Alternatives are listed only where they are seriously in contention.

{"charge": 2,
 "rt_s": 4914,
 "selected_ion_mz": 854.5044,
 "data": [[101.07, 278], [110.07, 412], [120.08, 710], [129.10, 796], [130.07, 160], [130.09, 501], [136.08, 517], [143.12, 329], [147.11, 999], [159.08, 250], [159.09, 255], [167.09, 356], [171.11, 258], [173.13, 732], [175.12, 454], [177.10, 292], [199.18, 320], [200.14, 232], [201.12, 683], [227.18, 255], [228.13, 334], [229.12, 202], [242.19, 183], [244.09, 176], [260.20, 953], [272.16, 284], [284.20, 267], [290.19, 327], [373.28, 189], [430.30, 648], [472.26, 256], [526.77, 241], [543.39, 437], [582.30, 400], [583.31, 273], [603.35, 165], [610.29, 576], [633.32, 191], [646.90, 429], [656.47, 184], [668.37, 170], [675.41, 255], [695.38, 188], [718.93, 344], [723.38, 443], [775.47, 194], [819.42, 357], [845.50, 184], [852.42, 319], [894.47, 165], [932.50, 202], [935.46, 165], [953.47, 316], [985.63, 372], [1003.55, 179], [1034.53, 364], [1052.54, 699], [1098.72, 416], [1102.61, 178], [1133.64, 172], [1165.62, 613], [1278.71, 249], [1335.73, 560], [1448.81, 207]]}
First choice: SALSGH(cam)LETVILGLLK (probable, 90%)
Precursor error: +0.7 ppm | Matched intensity: 73% | Backbone bonds with an ion: 14 of 15 | Precursor neutral mass: 1706.994 Da
Marked peaks: 110.07 imm(H), 129.10 y1-H2O, 130.09 y1-NH3, 143.12 int. LG-CO, 147.11 y1, 159.08 b2, 171.11 int. LG, 173.13 int. LS-CO, 199.18 int. IL-CO, 201.12 int. LS, 227.18 int. IL, 242.19 y2-H2O, 260.20 y2, 272.16 b3, 284.20 int. ILG, 373.28 y3, 430.30 y4, 526.77 b10++, 543.39 y5, 582.30 a6, 583.31 b11++, 610.29 b6, 646.90 y11++, 656.47 y6, 668.37 b13++, 675.41 y12++, 695.38 a7, 718.93 y13++, 723.38 b7, 775.47 y14++, 845.50 prec-H2O++, 852.42 b8, 935.46 b9-H2O, 953.47 b9, 985.63 y9, 1034.53 b10-H2O, 1052.54 b10, 1098.72 y10, 1165.62 b11, 1278.71 b12, 1335.73 b13, 1448.81 b14

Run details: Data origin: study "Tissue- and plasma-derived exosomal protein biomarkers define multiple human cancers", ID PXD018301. Species in the dataset: Homo sapiens and Mus musculus. The sample: strain: 4T1 (breast cancer cell line); material: exosomes from cell culture supernatant; extract: sequential ultracentrifugation, tryptic digest. Proteins were digested with trypsin. Fragmentation method: HCD.